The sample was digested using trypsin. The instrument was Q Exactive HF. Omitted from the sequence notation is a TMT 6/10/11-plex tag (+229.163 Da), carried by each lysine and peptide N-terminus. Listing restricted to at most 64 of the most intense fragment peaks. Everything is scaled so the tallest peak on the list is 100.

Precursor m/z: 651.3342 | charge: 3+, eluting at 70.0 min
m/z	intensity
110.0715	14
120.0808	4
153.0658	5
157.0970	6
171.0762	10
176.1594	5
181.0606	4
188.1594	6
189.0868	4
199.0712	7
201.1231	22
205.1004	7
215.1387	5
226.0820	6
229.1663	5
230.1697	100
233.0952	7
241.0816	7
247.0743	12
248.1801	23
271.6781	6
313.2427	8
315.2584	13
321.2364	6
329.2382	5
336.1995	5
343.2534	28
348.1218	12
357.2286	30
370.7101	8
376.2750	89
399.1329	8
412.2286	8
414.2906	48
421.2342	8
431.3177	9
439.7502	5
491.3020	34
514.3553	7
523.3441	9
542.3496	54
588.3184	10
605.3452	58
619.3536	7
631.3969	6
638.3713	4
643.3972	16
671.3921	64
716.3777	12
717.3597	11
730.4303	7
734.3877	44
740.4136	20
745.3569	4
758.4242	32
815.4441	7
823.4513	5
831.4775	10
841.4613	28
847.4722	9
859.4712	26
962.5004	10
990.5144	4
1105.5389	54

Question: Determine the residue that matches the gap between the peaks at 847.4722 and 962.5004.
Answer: The step is 115.0282; aspartate (D) has residue mass 115.0269 and matches it.

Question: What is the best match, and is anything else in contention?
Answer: LAQESTMDIENDK (secure)

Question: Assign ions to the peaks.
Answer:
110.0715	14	unknown
120.0808	4	unknown
153.0658	5	unknown
157.0970	6	unknown
171.0762	10	internal ST-H2O
176.1594	5	unknown
181.0606	4	unknown
188.1594	6	unknown
189.0868	4	internal ST
199.0712	7	unknown
201.1231	22	unknown
205.1004	7	internal TM-CO
215.1387	5	unknown
226.0820	6	unknown
229.1663	5	unknown
230.1697	100	whole tag
233.0952	7	internal TM
241.0816	7	unknown
247.0743	12	internal MD
248.1801	23	unknown
271.6781	6	unknown
313.2427	8	unknown
315.2584	13	a1
321.2364	6	unknown
329.2382	5	unknown
336.1995	5	unknown
343.2534	28	b1
348.1218	12	internal TMD
357.2286	30	unknown
370.7101	8	unknown
376.2750	89	y1
399.1329	8	unknown
412.2286	8	unknown
414.2906	48	b2
421.2342	8	unknown
431.3177	9	unknown
439.7502	5	unknown
491.3020	34	y2
514.3553	7	a3
523.3441	9	unknown
542.3496	54	b3
588.3184	10	y3-NH3
605.3452	58	y3
619.3536	7	unknown
631.3969	6	unknown
638.3713	4	unknown
643.3972	16	a4
671.3921	64	b4
716.3777	12	y4-H2O
717.3597	11	y4-NH3
730.4303	7	a5
734.3877	44	y4
740.4136	20	b5-H2O
745.3569	4	unknown
758.4242	32	b5
815.4441	7	unknown
823.4513	5	unknown
831.4775	10	a6
841.4613	28	b6-H2O
847.4722	9	y5
859.4712	26	b6
962.5004	10	y6
990.5144	4	b7
1105.5389	54	b8